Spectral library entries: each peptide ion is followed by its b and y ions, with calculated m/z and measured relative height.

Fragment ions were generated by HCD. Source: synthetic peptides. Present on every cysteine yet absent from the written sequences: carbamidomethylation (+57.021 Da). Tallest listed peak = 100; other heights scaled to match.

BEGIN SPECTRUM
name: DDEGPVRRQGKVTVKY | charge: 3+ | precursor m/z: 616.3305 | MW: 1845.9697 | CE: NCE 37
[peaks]
(182.081) 100.0 y1
(231.061) 32.3 b2
(310.176) 74.8 y2
(360.104) 9.1 b3
(417.125) 2.0 b4
(463.228) 8.1 b8 2+
(527.257) 5.1 b9 2+
(539.822) 3.0 y9 2+
(555.768) 3.0 b10 2+
(609.361) 6.1 y5
(619.815) 26.3 b11 2+
(669.350) 18.2 b12 2+
(719.873) 83.8 b13 2+
(744.444) 4.0 y13 2+
(769.408) 87.9 b14 2+
(808.965) 4.0 y14 2+
(833.455) 76.8 b15 2+
(1110.529) 6.1 b10
END SPECTRUM

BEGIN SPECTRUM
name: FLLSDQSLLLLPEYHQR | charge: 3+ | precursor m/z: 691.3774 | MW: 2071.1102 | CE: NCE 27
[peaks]
(175.119) 3.0 y1
(261.160) 46.0 b2
(303.178) 2.0 y2
(374.244) 5.0 b3
(415.201) 28.0 y6 2+
(440.236) 3.0 y3
(471.743) 4.0 y7 2+
(576.303) 2.0 b5
(584.827) 3.0 y9 2+
(603.300) 4.0 y4
(684.885) 3.0 y11 2+
(704.361) 2.0 b6
(732.342) 4.0 y5
(748.915) 4.0 y12 2+
(806.428) 7.0 y13 2+
(829.395) 100.0 y6
(849.944) 31.0 y14 2+
(904.477) 5.0 b8
(906.486) 51.0 y15 2+
(942.479) 25.0 y7
(963.028) 4.0 y16 2+
(1017.562) 12.0 b9
(1055.563) 17.0 y8
(1130.646) 7.0 b10
(1168.647) 9.0 y9
(1368.763) 2.0 y11
END SPECTRUM

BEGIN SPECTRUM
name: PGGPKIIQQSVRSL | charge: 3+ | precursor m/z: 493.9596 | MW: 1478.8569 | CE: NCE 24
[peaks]
(155.081) 14.3 b2
(332.213) 14.3 b7 2+
(375.235) 7.1 y3
(396.242) 35.7 b8 2+
(409.230) 7.1 y7 2+
(437.251) 7.1 b5
(460.272) 28.6 b9 2+
(474.303) 21.4 y4
(503.788) 7.1 b10 2+
(550.335) 14.3 b6
(561.336) 71.4 y5
(663.399) 42.8 y12 2+
(689.394) 71.4 y6
(691.909) 100.0 y13 2+
(791.477) 14.3 b8
(817.453) 21.4 y7
END SPECTRUM

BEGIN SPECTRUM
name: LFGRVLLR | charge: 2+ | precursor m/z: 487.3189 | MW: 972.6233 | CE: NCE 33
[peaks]
(175.119) 100.0 y1
(261.160) 12.2 b2
(288.203) 7.3 y2
(343.721) 2.4 b6 2+
(357.243) 11.0 y6 2+
(401.287) 11.0 y3
(430.777) 19.5 y7 2+
(474.282) 15.9 b4
(500.355) 23.2 y4
(573.351) 7.3 b5
(686.435) 31.7 b6
(713.478) 3.7 y6
(799.519) 56.1 b7
END SPECTRUM

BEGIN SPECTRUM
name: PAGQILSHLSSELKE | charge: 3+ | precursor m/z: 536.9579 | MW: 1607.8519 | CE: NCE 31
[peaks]
(148.060) 70.8 y1
(169.097) 79.2 b2
(226.119) 25.0 b3
(276.155) 79.2 y2
(354.177) 41.7 b4
(389.239) 45.8 y3
(402.722) 66.7 b8 2+
(403.219) 29.2 y7 2+
(459.264) 29.2 b9 2+
(467.261) 37.5 b5
(471.748) 25.0 y8 2+
(502.780) 25.0 b10 2+
(515.264) 25.0 y9 2+
(518.282) 8.3 y4
(546.296) 16.7 b11 2+
(571.806) 12.5 y10 2+
(580.345) 20.8 b6
(605.314) 16.7 y5
(610.817) 100.0 b12 2+
(628.348) 20.8 y11 2+
(667.377) 45.8 b7
(692.346) 70.8 y6
(720.888) 75.0 y13 2+
(756.407) 100.0 y14 2+
(804.436) 16.7 b8
(805.430) 50.0 y7
(917.520) 8.3 b9
(942.489) 16.7 y8
(1029.521) 29.2 y9
(1142.605) 16.7 y10
(1220.627) 12.5 b12
END SPECTRUM

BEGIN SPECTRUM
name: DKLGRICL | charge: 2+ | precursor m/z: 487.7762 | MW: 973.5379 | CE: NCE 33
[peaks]
(132.102) 4.0 y1
(244.129) 22.0 b2
(292.133) 9.0 y2
(357.213) 13.0 b3
(405.217) 2.0 y3
(422.229) 6.0 b7 2+
(430.263) 21.0 y7 2+
(561.318) 2.0 y4
(570.336) 3.0 b5
(618.339) 81.0 y5
(683.420) 2.0 b6
(731.423) 100.0 y6
END SPECTRUM

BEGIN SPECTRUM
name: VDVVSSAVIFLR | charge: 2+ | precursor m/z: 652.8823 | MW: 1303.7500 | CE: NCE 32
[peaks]
(175.119) 7.0 y1
(215.103) 27.0 b2
(288.203) 2.0 y2
(314.171) 38.0 b3
(413.239) 3.0 b4
(435.271) 8.0 y3
(548.355) 9.0 y4
(647.424) 15.0 y5
(718.461) 11.0 y6
(805.493) 25.0 y7
(892.525) 100.0 y8
(991.594) 37.0 y9
(1090.662) 9.0 y10
(1205.689) 6.0 y11
END SPECTRUM